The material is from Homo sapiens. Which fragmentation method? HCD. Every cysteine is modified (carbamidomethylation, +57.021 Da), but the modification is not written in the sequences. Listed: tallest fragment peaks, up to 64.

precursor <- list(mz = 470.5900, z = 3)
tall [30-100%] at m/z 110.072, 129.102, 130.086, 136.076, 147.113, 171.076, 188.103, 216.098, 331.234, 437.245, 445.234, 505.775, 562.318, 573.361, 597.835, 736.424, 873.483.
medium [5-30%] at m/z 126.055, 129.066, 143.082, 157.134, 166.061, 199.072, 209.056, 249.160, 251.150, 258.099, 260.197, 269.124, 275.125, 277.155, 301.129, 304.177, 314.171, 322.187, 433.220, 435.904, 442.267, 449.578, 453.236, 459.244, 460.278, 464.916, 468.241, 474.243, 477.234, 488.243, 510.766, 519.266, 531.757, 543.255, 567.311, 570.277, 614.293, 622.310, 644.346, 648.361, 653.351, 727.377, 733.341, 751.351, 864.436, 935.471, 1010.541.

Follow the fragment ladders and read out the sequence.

Precursor m/z 470.5900, charge 3+, neutral mass 1408.748 Da.

y-ion ladder, read starting at the C-terminus, from H2O plus a proton (19.018):
y1 147.113: +128.095 = K
y2 260.197: +113.084 = L/I
y3 331.234: +71.037 = A
y4 460.278: +129.044 = E
y5 573.361: +113.083 = L/I
y6 736.424: +163.063 = Y
y7 873.483: +137.059 = H
y8 1010.541: +137.058 = H
MH+ - last y ion: 399.21 = an unresolved gap

Partial sequence: (399.21 Da)HHYLEALK. L = Leu or Ile.

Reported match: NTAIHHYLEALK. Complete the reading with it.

The gap of 399.21 is NTAI, calculated 399.212.
Total: 1408.746 Da calculated, 1408.748 Da from the precursor.

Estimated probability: 99%
Ion assignments: 505.775: y8(2+), 110.072: imm H, 873.483: y7, 147.113: y1, 736.424: y6, 129.102: y1-H2O, 130.086: y1-NH3, 437.245: y7(2+), 597.835: y10(2+), 573.361: y5, 188.103: a2, 136.076: imm Y, 216.098: b2, 331.234: y3, 562.318: y9(2+), 460.278: y4, 260.197: y2, 251.150: int IH, 275.125: int HH, 322.187: int AIH, 648.361: y11(2+), 314.171: int LEA, 459.244: int AIHH, 301.129: int HY, 464.916: precursor-NH3(3+), 1010.541: y8, 531.757: b9-NH3(2+), 477.234: int YLEA, 543.255: int HYLE, 519.266: b5-H2O, 442.267: y4-H2O, 249.160: int YL-CO, 277.155: int YL, 269.124: b3-H2O, 199.072: b2-NH3